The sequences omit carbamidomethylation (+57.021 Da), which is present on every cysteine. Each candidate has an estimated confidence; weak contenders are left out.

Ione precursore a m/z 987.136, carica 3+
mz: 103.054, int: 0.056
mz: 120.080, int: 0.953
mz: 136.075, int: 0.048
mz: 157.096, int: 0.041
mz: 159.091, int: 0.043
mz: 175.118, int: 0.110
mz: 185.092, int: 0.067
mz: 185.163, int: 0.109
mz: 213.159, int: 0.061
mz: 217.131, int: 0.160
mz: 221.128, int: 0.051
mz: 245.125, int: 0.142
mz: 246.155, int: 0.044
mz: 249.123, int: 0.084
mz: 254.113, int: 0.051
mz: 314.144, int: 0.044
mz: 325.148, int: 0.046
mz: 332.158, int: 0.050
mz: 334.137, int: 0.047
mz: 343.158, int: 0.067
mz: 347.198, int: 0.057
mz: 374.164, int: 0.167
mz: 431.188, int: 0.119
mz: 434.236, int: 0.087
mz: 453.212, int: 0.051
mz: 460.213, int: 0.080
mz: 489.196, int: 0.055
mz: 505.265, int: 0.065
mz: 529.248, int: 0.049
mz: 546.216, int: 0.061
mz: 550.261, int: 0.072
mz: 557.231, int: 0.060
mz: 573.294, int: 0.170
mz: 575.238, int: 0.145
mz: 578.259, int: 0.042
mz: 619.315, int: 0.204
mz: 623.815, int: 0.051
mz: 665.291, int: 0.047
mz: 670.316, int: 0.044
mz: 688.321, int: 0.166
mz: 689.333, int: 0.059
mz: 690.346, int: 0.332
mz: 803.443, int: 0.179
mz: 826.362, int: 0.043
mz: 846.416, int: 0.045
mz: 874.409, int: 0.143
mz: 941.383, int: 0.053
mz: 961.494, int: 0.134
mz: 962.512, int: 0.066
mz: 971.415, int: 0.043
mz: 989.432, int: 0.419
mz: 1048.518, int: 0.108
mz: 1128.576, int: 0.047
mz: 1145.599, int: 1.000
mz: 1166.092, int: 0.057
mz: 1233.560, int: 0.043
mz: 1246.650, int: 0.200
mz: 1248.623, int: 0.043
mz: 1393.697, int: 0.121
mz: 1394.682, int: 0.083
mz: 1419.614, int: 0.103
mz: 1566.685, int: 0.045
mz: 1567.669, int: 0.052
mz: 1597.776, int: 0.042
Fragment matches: y1 (175.118) | y2 (246.155) | y3 (347.198) | y4 (434.236) | y5 (505.265) | y6 (619.315) | y7 (690.346) | y8 (803.443) | y10 (961.494) | y11 (1048.518) | y12 (1145.599) | y12++ (573.294) | y13 (1246.650) | y13++ (623.815) | y14 (1393.697) | y16 (1597.776) | b2 (245.125) | b3 (332.158) | b4 (460.213) | b5 (575.238) | b6 (688.321) | b7 (874.409) | b8 (989.432) | b10 (1233.560) | b12 (1419.614) | b13 (1566.685) | y12-NH3 (1128.576) | b3-H2O (314.144) | b5-H2O (557.231) | b6-H2O (670.316) | b8-H2O (971.415) | a2 (217.131) | int(PS-CO) (157.096) | int(PS) (185.092) | int(FT-CO) (221.128) | int(FT) (249.123) | int(FEG) (334.137) | int(PSSA) (343.158) | int(NAST) (374.164) | int(PFEG) (431.188) | int(GFFT) (453.212) | int(DPFE) (489.196) | int(PFEGF) (578.259) | imm(F) (120.080) | imm(W) (159.091)
Putative IDs: {"PFSQDLWDPFEGFFTPSSALANASTAR": "very strong"}
PTMs: none
Calculated mass: 2958.3824 Da
Explained intensity: 85%
Bond coverage: 23 of 26
Protein: 18.1 kDa class I heat shock protein (HSP18.1, P19037)
Protein's organism: Arabidopsis thaliana
Neutral mass: 2958.386 Da
Specificity: one end was not made by the enzyme

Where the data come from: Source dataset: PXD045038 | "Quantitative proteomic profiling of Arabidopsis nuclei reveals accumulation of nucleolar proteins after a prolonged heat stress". The sample under study is from Arabidopsis thaliana. Experimental condition: strain: Col-0; material: seedling nuclei; time: 15-day-old seedlings; medium: MS medium with 1% sucrose; extract: nuclear protein extract. The enzyme used for digestion was trypsin. Spectrometer: Q Exactive Plus.